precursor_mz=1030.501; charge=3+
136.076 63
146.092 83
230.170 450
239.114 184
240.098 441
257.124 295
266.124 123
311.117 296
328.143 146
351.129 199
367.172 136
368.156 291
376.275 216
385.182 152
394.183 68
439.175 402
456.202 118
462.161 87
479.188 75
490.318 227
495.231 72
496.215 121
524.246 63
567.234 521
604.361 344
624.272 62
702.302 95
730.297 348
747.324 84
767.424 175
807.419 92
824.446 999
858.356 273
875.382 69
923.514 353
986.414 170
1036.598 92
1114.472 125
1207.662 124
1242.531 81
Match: (ac)-MHQQYQQQQQQQQQGNLVGYNNK(tmt) (almost certain, 99%)
Mods: acetylation on the N-terminus and a TMT 6/10/11-plex tag on K23
Chemical formula: C127[13C]4H202N41[15N]O43S
Monoisotopic mass: 3088.4736 Da
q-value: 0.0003
Observed mass: 3088.481 Da
Fragment annotation:
- 376.28: y1+
- 490.32: y2+
- 604.36: y3+
- 767.42: y4+
- 824.45: y5+
- 923.51: y6+
- 1036.60: y7+
- 1207.66: y9+
- 311.12: b2+
- 439.18: b3+
- 567.23: b4+
- 730.30: b5+
- 858.36: b6+
- 986.41: b7+
- 1114.47: b8+
- 1242.53: b9+
- 807.42: y5-NH3+
- 702.30: a5+
- 257.12: int. QQ
- 266.12: int. HQ
- 385.18: int. QQQ
- 394.18: int. HQQ
- 136.08: Imm-Y
- 230.17: tag ion

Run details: The origin of the sample is Drosophila melanogaster. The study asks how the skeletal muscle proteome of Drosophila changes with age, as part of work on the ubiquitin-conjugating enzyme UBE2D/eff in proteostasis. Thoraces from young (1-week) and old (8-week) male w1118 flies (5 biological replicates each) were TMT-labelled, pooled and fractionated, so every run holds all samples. Protease: trypsin. Which instrument and fragmentation? Orbitrap Fusion and HCD.